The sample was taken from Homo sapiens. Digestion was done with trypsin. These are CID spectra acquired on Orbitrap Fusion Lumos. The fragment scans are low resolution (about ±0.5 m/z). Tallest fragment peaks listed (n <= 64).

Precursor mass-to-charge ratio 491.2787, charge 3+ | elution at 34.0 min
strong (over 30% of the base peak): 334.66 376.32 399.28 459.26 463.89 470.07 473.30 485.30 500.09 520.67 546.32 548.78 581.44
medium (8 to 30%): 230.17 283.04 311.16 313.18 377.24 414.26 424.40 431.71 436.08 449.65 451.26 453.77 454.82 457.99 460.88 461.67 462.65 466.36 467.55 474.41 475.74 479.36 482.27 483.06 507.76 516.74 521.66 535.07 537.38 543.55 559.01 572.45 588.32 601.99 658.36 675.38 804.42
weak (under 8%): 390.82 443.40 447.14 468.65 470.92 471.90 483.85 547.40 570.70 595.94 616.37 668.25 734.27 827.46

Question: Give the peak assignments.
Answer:
* 283.04 = a2
* 311.16 = b2
* 334.66 = b3++
* 376.32 = y1
* 377.24 = y1 M+1
* 399.28 = b4++
* 463.89 = b5++
* 485.30 = p-H2O+++
* 546.32 = y3
* 547.40 = y3 M+1
* 548.78 = b7++
* 581.44 = y6++
* 668.25 = b3
* 675.38 = y4
* 804.42 = y5

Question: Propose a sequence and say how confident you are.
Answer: M[Oxidation]YK[TMT6plex]EEGLK[TMT6plex]
Match probability: 95%

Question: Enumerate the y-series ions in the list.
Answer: y1, y3, y4, y5 and y6.

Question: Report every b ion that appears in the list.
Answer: b2, b3, b4, b5 and b7.

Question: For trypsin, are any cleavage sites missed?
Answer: Yes, 1: after K3.

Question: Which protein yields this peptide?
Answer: Solute carrier family 25 member 3 (SLC25A3, Q00325), residues 207 to 214.